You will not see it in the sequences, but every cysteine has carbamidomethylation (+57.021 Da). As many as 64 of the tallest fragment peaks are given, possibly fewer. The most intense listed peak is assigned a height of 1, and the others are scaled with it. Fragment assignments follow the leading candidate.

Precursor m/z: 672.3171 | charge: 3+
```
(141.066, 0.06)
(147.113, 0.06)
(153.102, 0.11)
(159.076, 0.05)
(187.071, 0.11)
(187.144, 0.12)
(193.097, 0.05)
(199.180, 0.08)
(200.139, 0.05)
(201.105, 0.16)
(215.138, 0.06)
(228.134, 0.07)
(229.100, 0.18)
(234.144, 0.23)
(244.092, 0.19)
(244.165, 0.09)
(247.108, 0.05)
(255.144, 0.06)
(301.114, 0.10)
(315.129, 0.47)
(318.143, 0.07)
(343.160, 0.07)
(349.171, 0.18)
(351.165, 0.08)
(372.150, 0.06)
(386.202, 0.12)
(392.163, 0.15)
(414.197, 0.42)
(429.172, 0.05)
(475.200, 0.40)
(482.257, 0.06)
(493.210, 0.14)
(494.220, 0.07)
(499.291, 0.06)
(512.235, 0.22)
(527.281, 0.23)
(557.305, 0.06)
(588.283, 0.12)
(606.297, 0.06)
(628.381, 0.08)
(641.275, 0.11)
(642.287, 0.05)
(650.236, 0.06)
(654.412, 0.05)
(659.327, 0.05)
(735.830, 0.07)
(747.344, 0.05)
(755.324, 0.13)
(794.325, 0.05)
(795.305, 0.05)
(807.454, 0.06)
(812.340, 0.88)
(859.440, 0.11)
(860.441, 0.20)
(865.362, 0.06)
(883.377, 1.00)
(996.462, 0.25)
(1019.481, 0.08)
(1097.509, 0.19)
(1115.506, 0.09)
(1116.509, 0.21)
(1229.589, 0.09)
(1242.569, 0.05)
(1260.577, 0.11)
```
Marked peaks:
y1	147.113
a2	159.076
b2	187.071
TI-CO internal	187.144
QV-CO internal	200.139
PM-CO internal	201.105
TI internal	215.138
QV internal	228.134
PM internal	229.100
y2	234.144
DQ internal	244.092
GNE internal	301.114
b3	315.129
DQV internal	343.160
y3	349.171
AGNE internal	372.150
a4	386.202
PMY internal	392.163
b4	414.197
PMYT internal	493.210
y4-H2O	494.220
y4	512.235
b5	527.281
PMYTI internal	606.297
y5	641.275
y13-H2O(2+)	735.830
y6	755.324
y7-H2O	794.325
y7	812.340
y8-H2O	865.362
y8	883.377
y9	996.462
b9	1019.481
y10	1097.509
y11-H2O	1242.569
y11	1260.577
Match: ADQVIPMYTIAGNEYDSK
Match confidence: 0.99
Also possible: none found
Chemical formula: C88H135N21O31S
Precursor error: -2.9 ppm
Matched intensity: 72%
Backbone bonds with an ion: 15 of 17
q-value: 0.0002
Protein match: Outer membrane protein (PBR_0330, D8DXY1)
Position in protein: 194-211
Residues whose order the peaks leave open: A1-D2, P6-M7

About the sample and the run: Organism of origin: Segatella baroniae B14. Proteolysis was carried out with trypsin. Setup: Q Exactive HF, HCD.